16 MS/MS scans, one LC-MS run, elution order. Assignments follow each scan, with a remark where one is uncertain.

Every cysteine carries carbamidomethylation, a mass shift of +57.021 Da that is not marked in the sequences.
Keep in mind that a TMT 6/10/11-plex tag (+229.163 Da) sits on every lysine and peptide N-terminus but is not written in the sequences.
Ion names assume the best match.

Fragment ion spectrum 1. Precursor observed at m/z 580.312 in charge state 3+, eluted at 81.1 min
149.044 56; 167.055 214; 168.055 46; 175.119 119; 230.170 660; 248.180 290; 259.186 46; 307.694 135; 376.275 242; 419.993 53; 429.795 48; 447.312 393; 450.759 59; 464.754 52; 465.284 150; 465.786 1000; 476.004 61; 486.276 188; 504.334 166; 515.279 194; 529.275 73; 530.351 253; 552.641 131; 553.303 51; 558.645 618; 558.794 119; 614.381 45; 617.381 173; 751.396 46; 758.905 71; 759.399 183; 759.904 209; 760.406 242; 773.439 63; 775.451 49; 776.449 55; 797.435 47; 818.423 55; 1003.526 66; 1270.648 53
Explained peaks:
mz,ion
376.275,y1 +K
447.312,y2 +A
614.381,b3 +LRD
307.694,b3 2+
464.754,b6 2+ +AEN
529.275,b7 2+ +E
530.351,y3-CH4SO
617.381,y4-CH4SO
797.435,b5-NH3
558.645,p-CH4SO 3+
230.170,whole tag
Plausible peptides:
#1 LRDAENESM(+15.99)AK at M+1, medium, 75%

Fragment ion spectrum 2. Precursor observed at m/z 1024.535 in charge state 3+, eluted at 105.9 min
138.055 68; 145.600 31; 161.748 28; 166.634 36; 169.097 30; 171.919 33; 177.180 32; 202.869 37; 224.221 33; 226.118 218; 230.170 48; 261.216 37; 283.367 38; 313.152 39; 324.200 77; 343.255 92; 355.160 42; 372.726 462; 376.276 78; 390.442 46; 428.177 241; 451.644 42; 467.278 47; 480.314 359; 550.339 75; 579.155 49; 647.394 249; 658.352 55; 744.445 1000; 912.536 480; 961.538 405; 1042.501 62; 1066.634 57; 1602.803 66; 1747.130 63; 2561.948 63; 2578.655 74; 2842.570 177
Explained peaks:
mz,ion
376.276,y1 +K
550.339,y3 +SS
647.394,y4 +P
324.200,y4 2+
744.445,y5 +P
372.726,y5 2+
912.536,y7 +PA
343.255,b1 +I
480.314,b2 +H
961.538,b6
658.352,b9 2+ +PQE
169.097,PA internal
226.118,PQ internal
313.152,SPQ internal
355.160,PQE internal
428.177,PQSD internal
230.170,whole tag
Plausible peptides:
#1 IHPQQQPQEESSPQSDIPAPPSSK at M+1, fairly high, 90%

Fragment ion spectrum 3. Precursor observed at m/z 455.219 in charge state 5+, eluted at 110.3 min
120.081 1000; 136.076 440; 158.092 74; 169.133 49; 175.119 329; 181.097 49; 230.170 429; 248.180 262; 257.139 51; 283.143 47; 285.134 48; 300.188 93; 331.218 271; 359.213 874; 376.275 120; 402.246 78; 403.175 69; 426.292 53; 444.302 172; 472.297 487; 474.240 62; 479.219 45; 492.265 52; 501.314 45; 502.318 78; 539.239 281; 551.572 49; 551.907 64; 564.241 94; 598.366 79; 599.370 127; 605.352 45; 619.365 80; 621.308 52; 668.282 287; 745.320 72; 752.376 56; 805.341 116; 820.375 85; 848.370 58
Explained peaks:
mz,ion
175.119,y1 +R
539.239,y4 +GCF
668.282,y5 +E
805.341,y6 +H
403.175,y6 2+
745.320,y11 2+
551.572,y12 3+ +Y
359.213,b1 +E
472.297,b2 +L
619.365,b3 +F
158.092,y1-NH3
331.218,a1
444.302,a2
257.139,HF-CO internal
285.134,HF internal
564.241,YEDR internal
120.081,F immonium
136.076,Y immonium
230.170,whole tag
551.907,y12 3+ 13C
Plausible peptides:
#1 ELFYEDRHFHEGCFR at M+1, high, 99%

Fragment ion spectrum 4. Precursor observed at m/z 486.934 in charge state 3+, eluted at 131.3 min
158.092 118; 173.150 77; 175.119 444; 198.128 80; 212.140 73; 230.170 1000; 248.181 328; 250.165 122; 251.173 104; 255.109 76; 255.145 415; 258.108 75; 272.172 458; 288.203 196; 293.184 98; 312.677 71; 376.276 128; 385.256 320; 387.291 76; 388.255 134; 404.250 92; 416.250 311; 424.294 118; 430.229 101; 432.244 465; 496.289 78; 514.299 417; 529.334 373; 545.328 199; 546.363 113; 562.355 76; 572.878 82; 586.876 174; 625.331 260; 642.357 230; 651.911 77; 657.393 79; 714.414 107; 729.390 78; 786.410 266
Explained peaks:
mz,ion
175.119,y1 +R
272.172,y2 +P
385.256,y3 +L
514.299,y4 +E
642.357,y5 +Q
729.390,y6 +S
786.410,y7 +G
432.244,b1 +W(+15.99)
545.328,b2 +L
158.092,y1-NH3
255.145,y2-NH3
496.289,y4-H2O
625.331,y5-NH3
312.677,y5-H2O 2+
404.250,a1
258.108,QE internal
230.170,whole tag
Plausible peptides:
#1 W(+15.99)LQGSQELPR, medium, 70%

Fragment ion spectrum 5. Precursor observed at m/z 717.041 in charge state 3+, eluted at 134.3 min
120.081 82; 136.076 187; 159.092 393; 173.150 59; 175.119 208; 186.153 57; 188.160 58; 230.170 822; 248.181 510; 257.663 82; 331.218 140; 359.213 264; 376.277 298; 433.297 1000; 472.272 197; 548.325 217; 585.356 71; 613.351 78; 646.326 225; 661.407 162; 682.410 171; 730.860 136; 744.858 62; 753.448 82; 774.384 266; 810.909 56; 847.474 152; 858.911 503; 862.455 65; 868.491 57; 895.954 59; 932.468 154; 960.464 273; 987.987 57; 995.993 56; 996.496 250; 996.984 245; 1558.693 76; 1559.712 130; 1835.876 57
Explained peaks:
mz,ion
376.277,y1 +K
433.297,y2 +G
548.325,y3 +N(+0.98)
661.407,y4 +L
847.474,y6 +GE
895.954,y14 2+
359.213,b1 +E
646.326,b4 +TGE
774.384,b6 +AG
960.464,b7 +W
744.858,b11 2+
858.911,b13 2+ +LN(+0.98)
331.218,a1
932.468,a7
159.092,W immonium
230.170,whole tag
Plausible peptides:
#1 ETGEAGWWRGELN(+0.98)GK, high, 99%

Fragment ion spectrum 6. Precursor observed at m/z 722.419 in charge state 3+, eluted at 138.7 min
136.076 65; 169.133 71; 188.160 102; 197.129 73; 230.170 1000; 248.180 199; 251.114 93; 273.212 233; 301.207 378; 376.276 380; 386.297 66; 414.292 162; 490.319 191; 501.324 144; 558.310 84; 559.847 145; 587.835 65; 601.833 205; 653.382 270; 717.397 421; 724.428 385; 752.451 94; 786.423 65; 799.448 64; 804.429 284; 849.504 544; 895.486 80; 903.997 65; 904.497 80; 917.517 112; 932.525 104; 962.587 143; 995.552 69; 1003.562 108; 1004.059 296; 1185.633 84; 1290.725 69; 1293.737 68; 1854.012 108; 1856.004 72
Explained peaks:
mz,ion
376.276,y1 +K
490.319,y2 +N
653.382,y3 +Y
752.451,y4 +V
849.504,y5 +P
962.587,y6 +L
559.847,y7 2+ +R
724.428,y10 2+ +SIE
932.525,y14 2+
301.207,b1 +A
414.292,b2 +L
501.324,b3 +S
717.397,b5 +TD
804.429,b6 +S
917.517,b7 +I
601.833,b9 2+ +ER
786.423,b6-H2O
1185.633,b9-NH3
273.212,a1
386.297,a2
169.133,PV-CO internal
197.129,PV internal
136.076,Y immonium
230.170,whole tag
Plausible peptides:
#1 ALSTDSIERLPVYNK at M+1, high, 99%

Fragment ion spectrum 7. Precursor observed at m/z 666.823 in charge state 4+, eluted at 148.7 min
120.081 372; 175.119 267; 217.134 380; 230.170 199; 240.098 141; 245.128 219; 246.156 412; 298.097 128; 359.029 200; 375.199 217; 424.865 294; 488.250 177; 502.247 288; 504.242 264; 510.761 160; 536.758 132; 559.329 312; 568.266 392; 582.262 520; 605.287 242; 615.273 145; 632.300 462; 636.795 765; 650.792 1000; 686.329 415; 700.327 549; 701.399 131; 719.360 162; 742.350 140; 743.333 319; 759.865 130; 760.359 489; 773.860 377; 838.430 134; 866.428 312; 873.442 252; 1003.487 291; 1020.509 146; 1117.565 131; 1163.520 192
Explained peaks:
mz,ion
175.119,y1 +R
246.156,y2 +A
375.199,y3 +E
504.242,y4 +E
632.300,y5 +Q
760.359,y6 +Q
873.442,y7 +L
1020.509,y8 +F
510.761,y8 2+
1117.565,y9 +P
559.329,b3 +ITD
719.360,b4 +C
866.428,b5 +F
1003.487,b6 +H
502.247,b6 2+
1163.520,b7 +C
582.262,b7 2+
650.792,b8 2+ +H
700.327,b9 2+ +V
773.860,b10 2+ +F
615.273,y5-NH3
742.350,y6-H2O
743.333,y6-NH3
838.430,a5
217.134,FP-CO internal
245.128,FP internal
298.097,HC internal
120.081,F immonium
230.170,whole tag
Plausible peptides:
#1 ITDCFHCHVFPFLQQEEAR at M+1, high, 99%

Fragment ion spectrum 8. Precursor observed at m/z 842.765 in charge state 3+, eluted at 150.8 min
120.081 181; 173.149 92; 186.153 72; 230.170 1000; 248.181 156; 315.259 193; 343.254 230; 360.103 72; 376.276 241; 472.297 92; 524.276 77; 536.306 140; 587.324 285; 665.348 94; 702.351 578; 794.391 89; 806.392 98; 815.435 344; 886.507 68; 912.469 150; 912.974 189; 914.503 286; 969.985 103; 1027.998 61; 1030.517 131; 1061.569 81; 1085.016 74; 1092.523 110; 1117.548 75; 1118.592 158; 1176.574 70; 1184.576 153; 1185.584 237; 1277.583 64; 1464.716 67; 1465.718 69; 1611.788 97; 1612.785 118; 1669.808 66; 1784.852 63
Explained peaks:
mz,ion
376.276,y1 +K
536.306,y2 +C
665.348,y3 +E
794.391,y4 +E
524.276,y6 2+ +PR
1464.716,y10
1611.788,y11 +F
806.392,y11 2+
912.469,y13 2+ +LV
969.985,y14 2+ +D
343.254,b1 +I
472.297,b2 +E
587.324,b3 +D
702.351,b4 +D
815.435,b5 +L
914.503,b6 +V
1061.569,b7 +F
1118.592,b8 +G
1030.517,y6-NH3
1117.548,y7-NH3
1277.583,y8-NH3
315.259,a1
886.507,a6
360.103,EDD internal
120.081,F immonium
230.170,whole tag
912.974,y13 2+ 13C
1465.718,y10 13C
1612.785,y11 13C
Plausible peptides:
#1 IEDDLVFGICSPREECK at M+1, high, 99%

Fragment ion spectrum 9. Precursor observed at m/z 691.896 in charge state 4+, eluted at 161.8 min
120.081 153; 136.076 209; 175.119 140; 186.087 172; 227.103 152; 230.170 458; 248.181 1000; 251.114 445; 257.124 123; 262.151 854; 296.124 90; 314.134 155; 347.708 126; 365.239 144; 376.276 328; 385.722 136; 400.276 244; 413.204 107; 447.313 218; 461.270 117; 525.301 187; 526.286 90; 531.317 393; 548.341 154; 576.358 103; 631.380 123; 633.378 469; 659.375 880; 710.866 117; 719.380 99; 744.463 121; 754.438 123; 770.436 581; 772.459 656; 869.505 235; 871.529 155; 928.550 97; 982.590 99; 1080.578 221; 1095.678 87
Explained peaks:
mz,ion
376.276,y1 +K
447.313,y2 +A
576.358,y3 +E
633.378,y4 +G
770.436,y5 +H
385.722,y5 2+
869.505,y6 +V
982.590,y7 +L
1095.678,y8 +L
548.341,y8 2+
754.438,y12 2+
400.276,b2 +GI
531.317,b3 +M
659.375,b4 +Q
772.459,b5 +L
871.529,b6 +V
928.550,b7 +G
631.380,a4
744.463,a5
186.087,GQ internal
227.103,EP internal
257.124,GQA internal
296.124,PES-H2O internal
314.134,PES internal
413.204,PESV internal
526.286,PESVL internal
230.170,whole tag
Plausible peptides:
#1 GIMQLVGQAEPESVLLVHGEAK at M+1, high, 99%

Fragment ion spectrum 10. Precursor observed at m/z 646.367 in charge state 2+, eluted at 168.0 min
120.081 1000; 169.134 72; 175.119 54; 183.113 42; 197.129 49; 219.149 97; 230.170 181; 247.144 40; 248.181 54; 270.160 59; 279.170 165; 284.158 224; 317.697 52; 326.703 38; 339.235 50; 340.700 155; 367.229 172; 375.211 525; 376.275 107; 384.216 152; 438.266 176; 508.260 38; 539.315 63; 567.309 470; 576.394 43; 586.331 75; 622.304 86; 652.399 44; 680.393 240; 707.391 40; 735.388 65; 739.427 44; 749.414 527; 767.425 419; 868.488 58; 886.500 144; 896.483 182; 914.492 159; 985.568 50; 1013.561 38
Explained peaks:
mz,ion
279.170,y2 +FL
367.229,b1 +H
438.266,b2 +A
567.309,b3 +E
680.393,b4 +L
340.700,b4 2+
767.425,b5 +S
384.216,b5 2+
914.492,b6 +F
1013.561,b7 +V
749.414,b5-H2O
375.211,b5-H2O 2+
896.483,b6-H2O
339.235,a1
539.315,a3
652.399,a4
739.427,a5
886.500,a6
985.568,a7
219.149,FV-CO internal
247.144,FV internal
120.081,F immonium
230.170,whole tag
Plausible peptides:
#1 HAELSFVFL, high, 99%

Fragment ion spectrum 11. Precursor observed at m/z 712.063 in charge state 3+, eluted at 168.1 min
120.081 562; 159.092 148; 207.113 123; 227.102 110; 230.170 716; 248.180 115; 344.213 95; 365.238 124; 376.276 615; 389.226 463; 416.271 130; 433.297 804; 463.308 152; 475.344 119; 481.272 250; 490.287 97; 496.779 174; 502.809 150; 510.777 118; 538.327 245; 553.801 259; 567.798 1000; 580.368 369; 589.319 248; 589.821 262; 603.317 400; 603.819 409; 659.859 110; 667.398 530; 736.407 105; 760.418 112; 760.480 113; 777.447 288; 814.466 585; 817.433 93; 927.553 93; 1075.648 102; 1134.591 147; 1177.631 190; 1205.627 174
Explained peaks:
mz,ion
376.276,y1 +K
433.297,y2 +G
580.368,y3 +F
667.398,y4 +S
814.466,y5 +F
927.553,y6 +I
777.447,b4
389.226,b4 2+
510.777,b6 2+ +GW
1134.591,b7 +N
567.798,b7 2+
1205.627,b8 +A
603.317,b8 2+
659.859,b9 2+ +I
416.271,y2-NH3
760.418,b4-NH3
817.433,b5-NH3
1177.631,a8
120.081,F immonium
159.092,W immonium
230.170,whole tag
603.819,b8 2+ 13C
Plausible peptides:
#1 RYLDGWNAIFSFGK at M+2, high, 99%

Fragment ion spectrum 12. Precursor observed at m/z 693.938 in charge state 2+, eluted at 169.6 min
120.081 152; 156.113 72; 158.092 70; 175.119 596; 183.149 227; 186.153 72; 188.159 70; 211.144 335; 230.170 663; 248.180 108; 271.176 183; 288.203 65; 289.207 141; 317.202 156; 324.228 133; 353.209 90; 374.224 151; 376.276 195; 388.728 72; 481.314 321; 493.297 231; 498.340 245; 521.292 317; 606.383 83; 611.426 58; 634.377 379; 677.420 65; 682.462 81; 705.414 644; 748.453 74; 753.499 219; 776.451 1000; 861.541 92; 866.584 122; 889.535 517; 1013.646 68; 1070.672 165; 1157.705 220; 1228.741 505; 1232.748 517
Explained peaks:
mz,ion
175.119,y1 +R
288.203,y2 +I
498.340,y4 +PL
611.426,y5 +L
682.462,y6 +A
753.499,y7 +A
866.584,y8 +L
1013.646,y9 +F
1070.672,y10 +G
317.202,b1 +S
374.224,b2 +G
521.292,b3 +F
634.377,b4 +L
705.414,b5 +A
776.451,b6 +A
889.535,b7 +L
158.092,y1-NH3
271.176,y2-NH3
481.314,y4-NH3
289.207,a1
493.297,a3
606.383,a4
677.420,a5
748.453,a6
861.541,a7
183.149,LP-CO internal
211.144,LP internal
324.228,LPL internal
120.081,F immonium
230.170,whole tag
Plausible peptides:
#1 SGFLAALPLIR, high, 99%

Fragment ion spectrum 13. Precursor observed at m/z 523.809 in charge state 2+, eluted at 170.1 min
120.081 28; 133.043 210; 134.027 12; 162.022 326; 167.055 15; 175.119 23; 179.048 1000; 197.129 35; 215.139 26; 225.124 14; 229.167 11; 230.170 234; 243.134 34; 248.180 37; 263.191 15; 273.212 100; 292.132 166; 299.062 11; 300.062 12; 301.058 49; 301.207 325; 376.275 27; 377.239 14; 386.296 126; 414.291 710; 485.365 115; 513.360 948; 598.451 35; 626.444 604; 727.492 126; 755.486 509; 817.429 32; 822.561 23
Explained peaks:
mz,ion
179.048,y1 +C
292.132,y2 +L
301.207,b1 +A
414.291,b2 +L
513.360,b3 +V
626.444,b4 +L
755.486,b5 +E
273.212,a1
386.296,a2
485.365,a3
598.451,a4
727.492,a5
215.139,LE-CO internal
225.124,LE-H2O internal
243.134,LE internal
133.043,C(cam) immonium
230.170,whole tag
Plausible peptides:
#1 ALVLELC, high, 99%

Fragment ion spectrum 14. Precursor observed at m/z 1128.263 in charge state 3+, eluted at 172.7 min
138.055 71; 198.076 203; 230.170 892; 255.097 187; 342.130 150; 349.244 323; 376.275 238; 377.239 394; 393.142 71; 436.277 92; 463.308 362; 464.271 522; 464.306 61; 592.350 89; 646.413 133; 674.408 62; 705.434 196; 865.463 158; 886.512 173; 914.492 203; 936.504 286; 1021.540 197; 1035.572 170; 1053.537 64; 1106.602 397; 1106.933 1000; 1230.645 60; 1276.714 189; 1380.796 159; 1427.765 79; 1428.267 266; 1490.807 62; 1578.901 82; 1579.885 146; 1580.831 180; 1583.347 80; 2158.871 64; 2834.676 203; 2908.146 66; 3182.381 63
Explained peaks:
mz,ion
376.275,y1 +K
463.308,y2 +S
592.350,y3 +E
705.434,y4 +I
865.463,y5 +C
936.504,y6 +A
1035.572,y7 +V
1490.807,y11
1230.645,y21 2+
377.239,b1 +F
464.271,b2 +S
674.408,b4 +PL
1276.714,b10
1053.537,b18 2+
349.244,a1
436.277,a2
646.413,a4
1106.602,p-CH4SO 3+
230.170,whole tag
1106.933,p-CH4SO 3+ 13C
Plausible peptides:
#1 FSPLM(+15.99)TAAVLGTRGEDVDQLVACIESK at M+1, high, 99%

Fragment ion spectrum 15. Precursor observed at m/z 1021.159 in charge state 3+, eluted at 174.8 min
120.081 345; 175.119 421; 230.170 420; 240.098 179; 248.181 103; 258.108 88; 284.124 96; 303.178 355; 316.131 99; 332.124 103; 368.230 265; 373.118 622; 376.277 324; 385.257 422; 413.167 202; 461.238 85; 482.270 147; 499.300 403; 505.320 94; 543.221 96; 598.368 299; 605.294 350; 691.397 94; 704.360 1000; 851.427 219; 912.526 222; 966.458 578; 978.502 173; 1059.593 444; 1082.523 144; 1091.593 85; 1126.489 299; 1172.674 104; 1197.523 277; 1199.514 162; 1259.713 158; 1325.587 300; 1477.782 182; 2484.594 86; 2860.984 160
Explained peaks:
mz,ion
175.119,y1 +R
385.257,y3 +PI
499.300,y4 +N
598.368,y5 +V
912.526,y8 +NTV
1059.593,y9 +F
1172.674,y10 +L
1259.713,y11 +S
1477.782,y13 +SM
461.238,b2 +AC
605.294,b4 +SG
704.360,b5 +V
851.427,b6 +F
966.458,b7 +D
1126.489,b8 +C
1197.523,b9 +A
1325.587,b10 +Q
368.230,y3-NH3
482.270,y4-NH3
240.098,QE-H2O internal
258.108,QE internal
120.081,F immonium
230.170,whole tag
Plausible peptides:
#1 ACSGVFDCAQQESMSLFNTVVNPIR at M+2, high, 99%

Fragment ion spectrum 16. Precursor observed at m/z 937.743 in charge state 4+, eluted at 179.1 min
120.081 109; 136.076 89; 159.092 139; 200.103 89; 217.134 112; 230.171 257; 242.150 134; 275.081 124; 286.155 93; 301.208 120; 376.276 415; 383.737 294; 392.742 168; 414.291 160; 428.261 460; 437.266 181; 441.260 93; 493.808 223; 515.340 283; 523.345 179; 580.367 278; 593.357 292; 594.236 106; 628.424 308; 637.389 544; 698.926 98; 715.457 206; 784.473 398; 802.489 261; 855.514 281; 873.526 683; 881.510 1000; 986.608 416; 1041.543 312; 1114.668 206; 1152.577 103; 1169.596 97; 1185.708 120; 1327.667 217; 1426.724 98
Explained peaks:
mz,ion
376.276,y1 +K
523.345,y2 +F
580.367,y3 +G
637.389,y4 +G
881.510,y6 +PF
441.260,y6 2+
1041.543,y7 +C
1169.596,y8 +Q
1327.667,y10 +SA
301.208,b1 +A
414.291,b2 +I
515.340,b3 +T
628.424,b4 +I
715.457,b5 +S
802.489,b6 +S
873.526,b7 +A
986.608,b8 +L
1114.668,b9 +Q
1185.708,b10 +A
1152.577,y8-NH3
784.473,b6-H2O
855.514,b7-H2O
200.103,QA internal
242.150,LQ internal
275.081,NC internal
286.155,VW internal
120.081,F immonium
136.076,Y immonium
159.092,W immonium
230.171,whole tag
Plausible peptides:
#1 AITISSALQAGTVWVNCYGVVSAQCPFGGFK at M+1, high, 98%

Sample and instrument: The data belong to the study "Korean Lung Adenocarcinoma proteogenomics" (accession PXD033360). The sample derives from Homo sapiens. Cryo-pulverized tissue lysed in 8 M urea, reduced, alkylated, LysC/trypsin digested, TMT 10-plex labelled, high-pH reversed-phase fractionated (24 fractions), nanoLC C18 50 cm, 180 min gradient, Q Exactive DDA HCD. Experimental condition: material: lung tissue; clinical group: never-smoker lung adenocarcinoma without EGFR or ALK alteration; extract: tryptic peptides, high-pH reversed-phase fraction, global proteome; fraction: 6. Enzymatic digestion was performed using trypsin. Mass spectrometer Q Exactive, fragmentation HCD.